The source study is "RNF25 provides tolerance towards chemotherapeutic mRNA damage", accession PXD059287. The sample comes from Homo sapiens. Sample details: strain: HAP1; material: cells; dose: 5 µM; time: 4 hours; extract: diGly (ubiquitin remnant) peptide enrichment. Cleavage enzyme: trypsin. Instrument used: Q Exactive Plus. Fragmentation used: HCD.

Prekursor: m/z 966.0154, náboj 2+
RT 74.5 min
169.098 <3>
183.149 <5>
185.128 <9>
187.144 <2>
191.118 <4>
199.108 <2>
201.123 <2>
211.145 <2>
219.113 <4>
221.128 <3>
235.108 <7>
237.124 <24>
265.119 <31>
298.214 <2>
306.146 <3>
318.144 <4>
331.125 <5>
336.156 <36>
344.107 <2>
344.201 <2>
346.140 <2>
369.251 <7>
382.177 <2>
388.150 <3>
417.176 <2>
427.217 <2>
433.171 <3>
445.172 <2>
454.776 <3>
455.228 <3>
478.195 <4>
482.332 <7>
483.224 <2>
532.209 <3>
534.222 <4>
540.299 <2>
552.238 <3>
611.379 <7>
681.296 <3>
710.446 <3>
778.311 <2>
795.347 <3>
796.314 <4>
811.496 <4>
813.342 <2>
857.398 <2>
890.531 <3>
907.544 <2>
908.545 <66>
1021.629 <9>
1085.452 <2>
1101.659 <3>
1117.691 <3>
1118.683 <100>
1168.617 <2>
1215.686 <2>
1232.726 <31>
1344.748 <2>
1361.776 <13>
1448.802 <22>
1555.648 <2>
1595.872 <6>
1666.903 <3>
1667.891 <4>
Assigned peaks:
185.128 y1 +R(+10)
298.214 y2 +I
369.251 y3 +A
482.332 y4 +I
611.379 y5 +E
710.446 y6 +V
811.496 y7 +T
908.545 y8 +P
454.776 y8++
1021.629 y9 +L
1118.683 y10 +P
1232.726 y11 +N
1361.776 y12 +E
1448.802 y13 +S
1595.872 y14 +F
1666.903 y15 +A
265.119 b2 +TY
336.156 b3 +A
483.224 b4 +F
813.342 b7 +SEN
890.531 y8-H2O
1101.659 y10-NH3
1344.748 y12-NH3
318.144 b3-H2O
796.314 b7-NH3
237.124 a2
455.228 a4
183.149 internal PL-CO
191.118 internal AF-CO
199.108 internal PT
201.123 internal TV
211.145 internal PL
219.113 internal AF
235.108 internal YA
306.146 internal AFS
331.125 internal SEN
382.177 internal YAF
427.217 internal PTVE
478.195 internal FSEN
Rank 1: TYAFSENPLPTVEIAIR(+10), firm, 99%
Mods: a heavy SILAC label on R17
Chemical formula: C82[13C]6H137N17[15N]4O27
Calculated mass: 1930.0075 Da
Error: +4.5 ppm
Bonds covered: 15 of 16
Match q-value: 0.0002
Protein: SWI/SNF-related matrix-associated actin-dependent regulator of chromatin subfamily B member 1 (SMARCB1, Q12824)
Observed mass: 1930.016 Da